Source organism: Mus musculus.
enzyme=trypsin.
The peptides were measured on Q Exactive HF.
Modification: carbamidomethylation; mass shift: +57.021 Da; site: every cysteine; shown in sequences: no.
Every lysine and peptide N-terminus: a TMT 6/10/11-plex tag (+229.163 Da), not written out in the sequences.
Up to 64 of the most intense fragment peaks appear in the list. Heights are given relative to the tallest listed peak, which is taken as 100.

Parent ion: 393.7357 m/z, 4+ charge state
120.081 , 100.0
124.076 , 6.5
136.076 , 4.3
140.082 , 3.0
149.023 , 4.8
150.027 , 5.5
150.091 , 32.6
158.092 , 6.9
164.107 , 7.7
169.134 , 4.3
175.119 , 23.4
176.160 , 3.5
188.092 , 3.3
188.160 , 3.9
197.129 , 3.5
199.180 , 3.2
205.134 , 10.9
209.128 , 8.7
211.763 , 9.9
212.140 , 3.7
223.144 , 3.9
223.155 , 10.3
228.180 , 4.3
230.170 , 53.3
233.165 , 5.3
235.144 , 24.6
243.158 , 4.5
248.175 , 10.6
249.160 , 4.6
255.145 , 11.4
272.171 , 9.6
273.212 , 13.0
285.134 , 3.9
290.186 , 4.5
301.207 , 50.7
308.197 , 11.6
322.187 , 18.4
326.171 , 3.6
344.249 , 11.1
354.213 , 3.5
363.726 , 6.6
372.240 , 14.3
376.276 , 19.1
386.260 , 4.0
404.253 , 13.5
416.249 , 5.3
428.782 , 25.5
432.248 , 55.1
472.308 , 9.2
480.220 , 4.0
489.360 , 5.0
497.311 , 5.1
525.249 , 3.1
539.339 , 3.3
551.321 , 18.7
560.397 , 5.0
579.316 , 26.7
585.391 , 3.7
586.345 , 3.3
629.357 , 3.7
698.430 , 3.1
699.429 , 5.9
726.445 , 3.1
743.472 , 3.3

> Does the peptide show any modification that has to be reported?
No, none.

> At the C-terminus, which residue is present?
That is arginine (R).

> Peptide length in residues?
Residues: 9.

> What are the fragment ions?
{"y1 +R": 175.12, "y2 +P": 272.17, "y4 +NK": 743.47, "y4²⁺": 372.24, "y5²⁺ +I": 428.78, "y6²⁺ +H": 497.31, "y6⁴⁺": 249.16, "b1 +A": 301.21, "b2 +M": 432.25, "b3 +F": 579.32, "y1-NH3": 158.09, "y2-NH3": 255.15, "y4-NH3": 726.45, "y4-NH3²⁺": 363.73, "a1": 273.21, "a2": 404.25, "a3": 551.32, "internal FH": 285.13, "internal NK": 472.31, "internal INK": 585.39, "imm F": 120.08, "tag ion": 230.17}

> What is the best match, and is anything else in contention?
AMFHINKPR
Assignment confidence: 0.99
Next best: none found